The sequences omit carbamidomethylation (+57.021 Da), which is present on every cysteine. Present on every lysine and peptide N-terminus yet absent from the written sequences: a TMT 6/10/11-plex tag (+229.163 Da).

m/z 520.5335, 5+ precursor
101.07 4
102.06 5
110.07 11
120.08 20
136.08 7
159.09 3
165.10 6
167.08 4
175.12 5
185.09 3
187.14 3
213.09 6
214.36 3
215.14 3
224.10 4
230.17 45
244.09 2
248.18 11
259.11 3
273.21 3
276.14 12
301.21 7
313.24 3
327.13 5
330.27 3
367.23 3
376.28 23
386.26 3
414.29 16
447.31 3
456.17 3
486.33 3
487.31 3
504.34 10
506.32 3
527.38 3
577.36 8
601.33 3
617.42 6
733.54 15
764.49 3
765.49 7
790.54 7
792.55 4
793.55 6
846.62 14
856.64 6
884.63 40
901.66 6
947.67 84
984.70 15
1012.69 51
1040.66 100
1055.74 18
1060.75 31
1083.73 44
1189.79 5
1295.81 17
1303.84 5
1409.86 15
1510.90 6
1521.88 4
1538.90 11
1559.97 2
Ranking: {"AILKQAPDNEITIKK": "secure"}
Molecular formula: C107[13C]16H212N24[15N]4O31 | Theoretical neutral mass: 2597.6291 Da | Share of listed intensity explained: 65% | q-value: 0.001 | Source protein: Cell growth-regulating nucleolar protein (LYAR, Q9NX58) | Position in protein: 317-331 | Species: Homo sapiens | Order taken from the database: P7-D8
Identified fragments: y1 376.28 | y2 733.54 | y3 846.62 | y4 947.67 | y5 1060.75 | y6 1189.79 | y7 1303.84 | b1 301.21 | b2 414.29 | b3 527.38 | b4 884.63 | b5 1012.69 | b6 1083.73 | b8 1295.81 | b9 1409.86 | b10 1538.90 | b10-NH3 1521.88 | a1 273.21 | a4 856.64 | a5 984.70 | a6 1055.74 | a10 1510.90 | int(PD-CO) 185.09 | int(IT-CO) 187.14 | int(PD) 213.09 | int(IT) 215.14 | int(NE) 244.09 | int(PDN) 327.13 | int(PDNE) 456.17 | int(KQ) 486.33 | Imm-Q 101.07 | Imm-E 102.06 | intact tag 230.17

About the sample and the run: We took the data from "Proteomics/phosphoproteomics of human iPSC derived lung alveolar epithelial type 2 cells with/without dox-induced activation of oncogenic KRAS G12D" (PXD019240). The material is from Homo sapiens. The enzyme used for digestion was trypsin. Acquisition was done on Q Exactive HF-X. Charge deconvolution was applied to those fragments whose charge was readable.